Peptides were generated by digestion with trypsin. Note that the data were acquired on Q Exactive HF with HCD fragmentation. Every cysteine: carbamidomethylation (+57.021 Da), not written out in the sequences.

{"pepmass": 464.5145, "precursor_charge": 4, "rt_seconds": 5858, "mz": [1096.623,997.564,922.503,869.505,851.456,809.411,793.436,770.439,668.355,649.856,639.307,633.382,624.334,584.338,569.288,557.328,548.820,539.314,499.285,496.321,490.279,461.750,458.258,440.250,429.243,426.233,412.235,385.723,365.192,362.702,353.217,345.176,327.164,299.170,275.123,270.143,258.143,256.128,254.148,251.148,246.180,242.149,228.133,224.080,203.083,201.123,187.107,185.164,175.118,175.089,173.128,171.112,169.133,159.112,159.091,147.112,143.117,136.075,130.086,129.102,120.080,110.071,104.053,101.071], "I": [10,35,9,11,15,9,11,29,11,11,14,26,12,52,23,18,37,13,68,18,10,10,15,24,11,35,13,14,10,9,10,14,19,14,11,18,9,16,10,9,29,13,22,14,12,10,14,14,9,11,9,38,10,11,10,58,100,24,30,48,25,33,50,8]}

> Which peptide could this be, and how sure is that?
1. VAVSSLMAVGAVHHHLVK - 0.99

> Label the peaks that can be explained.
147.112: y(1) +K | 246.180: y(2) +V | 496.321: y(4) +HL | 633.382: y(5) +H | 770.439: y(6) +H | 385.723: y(6) 2+ | 869.505: y(7) +V | 997.564: y(9) +GA | 499.285: y(9) 2+ | 1096.623: y(10) +V | 548.820: y(10) 2+ | 584.338: y(11) 2+ +A | 649.856: y(12) 2+ +M | 793.436: y(15) 2+ +SSL | 171.112: b(2) +VA | 557.328: b(6) | 129.102: y(1)-H2O | 130.086: y(1)-NH3 | 426.233: b(5)-H2O | 539.314: b(6)-H2O | 143.117: a(2) | 159.112: VS-CO internal | 173.128: SL-CO internal | 175.089: MA-CO internal | 187.107: VS internal | 201.123: SL internal | 203.083: MA internal | 228.133: AVG internal | 251.148: HL internal | 258.143: AVS internal | 275.123: HH internal | 299.170: AVGA internal | 345.176: AVSS internal | 365.192: GAVH internal | 104.053: Imm-M | 110.071: Imm-H

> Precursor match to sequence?
Taking 464.5147 as the calculated m/z, the error equals -0.5 ppm.

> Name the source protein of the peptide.
Glutamate synthase 1 [NADH], chloroplastic (GLT1, Q9LV03, Arabidopsis thaliana), residues 761 to 778 (not unique: other genes encoding it, 3).